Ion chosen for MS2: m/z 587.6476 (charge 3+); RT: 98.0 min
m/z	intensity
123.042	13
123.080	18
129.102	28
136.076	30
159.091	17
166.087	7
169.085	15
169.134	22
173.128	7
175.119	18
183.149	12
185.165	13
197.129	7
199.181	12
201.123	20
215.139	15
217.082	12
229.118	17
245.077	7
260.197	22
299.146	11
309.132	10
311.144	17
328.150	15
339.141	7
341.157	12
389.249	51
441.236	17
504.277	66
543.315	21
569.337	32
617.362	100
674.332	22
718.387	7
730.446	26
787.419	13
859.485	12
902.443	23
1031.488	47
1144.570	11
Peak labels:
| m/z | ion |
|---|---|
| 175.12 | y1 +R |
| 389.25 | y3 +TL |
| 504.28 | y4 +D |
| 617.36 | y5 +L |
| 730.45 | y6 +I |
| 859.49 | y7 +E |
| 674.33 | b6 |
| 787.42 | b7 +L |
| 902.44 | b8 +D |
| 1031.49 | b9 +E |
| 1144.57 | b10 +I |
| 173.13 | LS-CO internal |
| 197.13 | TL-H2O internal |
| 201.12 | LS internal |
| 215.14 | TL internal |
| 217.08 | DT internal |
| 229.12 | LD internal |
| 245.08 | DE internal |
Interpretation: KLSDTELDEILDTLR
Conf.: 0.99
PTMs: none
Molecular formula: C75H129N19O29
Calculated monoisotopic mass: 1759.9204 Da
Error: +0.3 ppm
Backbone bonds with an ion: 8 of 14
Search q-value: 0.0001
Protein: Plasma membrane calcium-transporting ATPase 2 (GL50803_0032658, A8B9U2)
Residues: 706-720
Taxon: Giardia intestinalis
Precursor neutral mass: 1759.921 Da
Order taken from the database: K1-E6, T13-L14

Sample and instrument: Derived from Giardia lamblia ATCC 50803. Conditions of this sample: material: trophozoite cells; medium: TYI-S-33; strain: WB-C6; genotype: parental, metronidazole sensitive. Proteolysis was carried out with trypsin. How were the spectra acquired? On Q Exactive Plus, using HCD.